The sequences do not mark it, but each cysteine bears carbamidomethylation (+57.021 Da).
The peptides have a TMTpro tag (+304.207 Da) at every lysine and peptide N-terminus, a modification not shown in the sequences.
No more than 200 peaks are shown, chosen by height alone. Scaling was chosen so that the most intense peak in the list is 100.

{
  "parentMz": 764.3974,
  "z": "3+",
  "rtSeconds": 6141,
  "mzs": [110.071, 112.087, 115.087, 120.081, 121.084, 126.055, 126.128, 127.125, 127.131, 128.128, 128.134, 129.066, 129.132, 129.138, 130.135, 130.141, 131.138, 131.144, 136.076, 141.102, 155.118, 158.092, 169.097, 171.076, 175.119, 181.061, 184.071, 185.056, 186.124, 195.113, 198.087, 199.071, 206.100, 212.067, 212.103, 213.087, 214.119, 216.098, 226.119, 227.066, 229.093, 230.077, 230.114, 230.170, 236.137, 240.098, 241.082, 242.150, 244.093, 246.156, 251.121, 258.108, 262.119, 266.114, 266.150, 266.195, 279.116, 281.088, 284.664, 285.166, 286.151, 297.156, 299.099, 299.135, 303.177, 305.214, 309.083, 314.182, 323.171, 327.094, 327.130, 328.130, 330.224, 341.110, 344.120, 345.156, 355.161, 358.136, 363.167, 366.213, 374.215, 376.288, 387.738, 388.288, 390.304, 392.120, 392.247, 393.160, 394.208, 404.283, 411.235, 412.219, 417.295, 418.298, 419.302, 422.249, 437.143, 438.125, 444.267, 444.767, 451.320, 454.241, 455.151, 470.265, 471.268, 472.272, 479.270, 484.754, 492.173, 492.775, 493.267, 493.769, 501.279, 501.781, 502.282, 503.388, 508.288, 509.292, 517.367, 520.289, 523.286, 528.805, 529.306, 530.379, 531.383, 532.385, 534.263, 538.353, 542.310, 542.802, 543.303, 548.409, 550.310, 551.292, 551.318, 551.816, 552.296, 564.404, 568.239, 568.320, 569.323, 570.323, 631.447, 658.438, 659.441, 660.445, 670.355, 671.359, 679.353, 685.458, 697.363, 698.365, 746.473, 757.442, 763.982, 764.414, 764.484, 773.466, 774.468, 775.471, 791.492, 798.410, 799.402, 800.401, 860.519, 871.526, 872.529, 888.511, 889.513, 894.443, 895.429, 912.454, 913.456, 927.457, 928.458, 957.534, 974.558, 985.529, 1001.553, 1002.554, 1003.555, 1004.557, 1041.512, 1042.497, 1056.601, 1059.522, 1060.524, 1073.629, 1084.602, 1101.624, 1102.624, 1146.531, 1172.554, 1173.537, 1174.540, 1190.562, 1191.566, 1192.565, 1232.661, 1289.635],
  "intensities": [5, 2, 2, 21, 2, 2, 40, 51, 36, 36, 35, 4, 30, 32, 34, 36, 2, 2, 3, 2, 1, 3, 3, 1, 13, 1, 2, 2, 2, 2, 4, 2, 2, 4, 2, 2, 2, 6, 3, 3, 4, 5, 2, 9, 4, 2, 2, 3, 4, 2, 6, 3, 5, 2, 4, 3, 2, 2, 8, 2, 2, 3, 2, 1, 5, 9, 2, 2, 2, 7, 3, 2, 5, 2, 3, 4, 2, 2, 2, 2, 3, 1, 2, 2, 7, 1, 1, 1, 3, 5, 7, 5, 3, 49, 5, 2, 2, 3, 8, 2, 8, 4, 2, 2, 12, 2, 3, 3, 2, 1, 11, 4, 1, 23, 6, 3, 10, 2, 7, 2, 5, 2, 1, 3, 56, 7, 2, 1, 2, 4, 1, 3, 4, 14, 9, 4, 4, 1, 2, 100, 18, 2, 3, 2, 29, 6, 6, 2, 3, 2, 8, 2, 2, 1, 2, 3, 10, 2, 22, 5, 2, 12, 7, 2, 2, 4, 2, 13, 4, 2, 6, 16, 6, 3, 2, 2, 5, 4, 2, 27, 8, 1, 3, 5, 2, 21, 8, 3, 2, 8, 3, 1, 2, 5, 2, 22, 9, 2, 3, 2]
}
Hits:
1. LLQDNNVMFNTEPPAGAR, 0.99
PTMs: only the fixed ones
Formula: C93[13C]7H160N26[15N]2O31S
Precursor error: +0.1 ppm
Share of listed intensity explained: 77%
Bond coverage: 17 of 17
From protein: E3 ubiquitin-protein ligase RNF31 (RNF31, Q96EP0)
Residues whose order the peaks leave open: none
Peaks accounted for: 175.119 -> y1; 246.156 -> y2; 303.177 -> y3; 374.215 -> y4; 471.268 -> y5; 236.137 -> y5++; 568.320 -> y6; 284.664 -> y6++; 697.363 -> y7; 798.410 -> y8; 912.454 -> y9; 1059.522 -> y10; 1190.562 -> y11; 1289.635 -> y12; 418.298 -> b1; 531.383 -> b2; 659.441 -> b3; 774.468 -> b4; 888.511 -> b5; 1002.554 -> b6; 1101.624 -> b7; 1232.661 -> b8; 158.092 -> y1-NH3; 285.166 -> y3-H2O; 286.151 -> y3-NH3; 454.241 -> y5-NH3; 551.292 -> y6-NH3; 679.353 -> y7-H2O; 894.443 -> y9-H2O; 895.429 -> y9-NH3; 1041.512 -> y10-H2O; 1042.497 -> y10-NH3; 1172.554 -> y11-H2O; 1173.537 -> y11-NH3; 757.442 -> b4-NH3; 985.529 -> b6-NH3; 1084.602 -> b7-NH3; 390.304 -> a1; 503.388 -> a2; 631.447 -> a3; 746.473 -> a4; 860.519 -> a5; 974.558 -> a6; 1073.629 -> a7; 129.066 -> int AG; 141.102 -> int PA-CO; 169.097 -> int PA; 186.124 -> int NV-CO; 195.113 -> int PP; 198.087 -> int NT-H2O; 214.119 -> int NV; 216.098 -> int NT; 226.119 -> int PAG; 229.093 -> int NN; 230.077 -> int DN; 242.150 -> int LQ; 244.093 -> int QD; 251.121 -> int MF-CO; 262.119 -> int FN; 266.150 -> int PPA; 279.116 -> int MF; 297.156 -> int PAGA; 323.171 -> int PPAG; 344.120 -> int DNN; 345.156 -> int FNT-H2O; 358.136 -> int QDN; 363.167 -> int FNT; 393.160 -> int MFN; 394.208 -> int PPAGA; 112.087 -> imm. R-NH3; 120.081 -> imm. F; 305.214 -> tag ion; 126.128 -> reporter; 127.125 -> reporter; 127.131 -> reporter; 128.128 -> reporter; 128.134 -> reporter; 129.132 -> reporter; 129.138 -> reporter; 130.135 -> reporter; 130.141 -> reporter; 131.138 -> reporter; 131.144 -> reporter; 121.084 -> imm. F iso1; 419.302 -> b1 iso1; 472.272 -> y5 iso1; 532.385 -> b2 iso1; 552.296 -> y6-NH3 iso1; 569.323 -> y6 iso1; 570.323 -> y6 iso2; 660.445 -> b3 iso1; 698.365 -> y7 iso1; 775.471 -> b4 iso1; 889.513 -> b5 iso1; 913.456 -> y9 iso1; 1003.555 -> b6 iso1; 1004.557 -> b6 iso2; 1060.524 -> y10 iso1; 1102.624 -> b7 iso1; 1174.540 -> y11-NH3 iso1; 1191.566 -> y11 iso1; 1192.565 -> y11 iso2

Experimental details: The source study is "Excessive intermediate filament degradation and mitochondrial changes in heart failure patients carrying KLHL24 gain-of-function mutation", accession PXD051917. Organism(s): Homo sapiens. Enzyme used for proteolysis: trypsin. Mass spectrometer Orbitrap Exploris 480, fragmentation HCD.